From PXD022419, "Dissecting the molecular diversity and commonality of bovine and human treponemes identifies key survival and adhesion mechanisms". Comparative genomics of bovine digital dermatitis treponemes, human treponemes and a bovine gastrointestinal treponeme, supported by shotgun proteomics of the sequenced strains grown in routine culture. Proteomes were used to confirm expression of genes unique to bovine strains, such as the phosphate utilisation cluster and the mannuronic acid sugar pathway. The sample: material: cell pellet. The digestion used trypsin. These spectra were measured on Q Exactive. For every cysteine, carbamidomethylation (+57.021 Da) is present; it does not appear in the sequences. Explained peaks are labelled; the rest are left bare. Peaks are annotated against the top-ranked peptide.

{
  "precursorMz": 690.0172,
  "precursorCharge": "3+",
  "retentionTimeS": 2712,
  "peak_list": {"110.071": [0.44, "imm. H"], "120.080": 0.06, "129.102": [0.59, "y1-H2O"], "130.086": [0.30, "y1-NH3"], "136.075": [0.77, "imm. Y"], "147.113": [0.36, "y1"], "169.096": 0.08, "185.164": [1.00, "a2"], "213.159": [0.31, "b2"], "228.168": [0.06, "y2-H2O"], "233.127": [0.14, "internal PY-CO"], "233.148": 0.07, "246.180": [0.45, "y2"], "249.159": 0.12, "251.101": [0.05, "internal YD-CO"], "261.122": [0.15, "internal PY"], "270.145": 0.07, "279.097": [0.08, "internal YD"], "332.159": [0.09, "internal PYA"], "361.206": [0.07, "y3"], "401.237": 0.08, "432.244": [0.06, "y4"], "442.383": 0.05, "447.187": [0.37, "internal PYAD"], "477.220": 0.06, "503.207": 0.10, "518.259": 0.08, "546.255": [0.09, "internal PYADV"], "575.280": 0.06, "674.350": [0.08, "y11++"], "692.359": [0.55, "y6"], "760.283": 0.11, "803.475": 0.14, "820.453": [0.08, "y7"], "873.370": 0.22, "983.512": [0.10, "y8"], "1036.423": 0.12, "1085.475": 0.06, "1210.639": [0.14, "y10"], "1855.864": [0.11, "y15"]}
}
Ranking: {"VLYDETHNLYKPYADVK": "99%"}
Mods: none
Precursor mass error: -0.7 ppm
Backbone bonds with an ion: 10 of 16
Protein match: Extracellular solute-binding protein (HMPREF9195_01129, A0AA87NQK7)
Position in protein: 470-486
Neutral mass: 2067.030 Da
Order taken from the database: V1-L2, Y3-T6, N8-L9, P12-Y13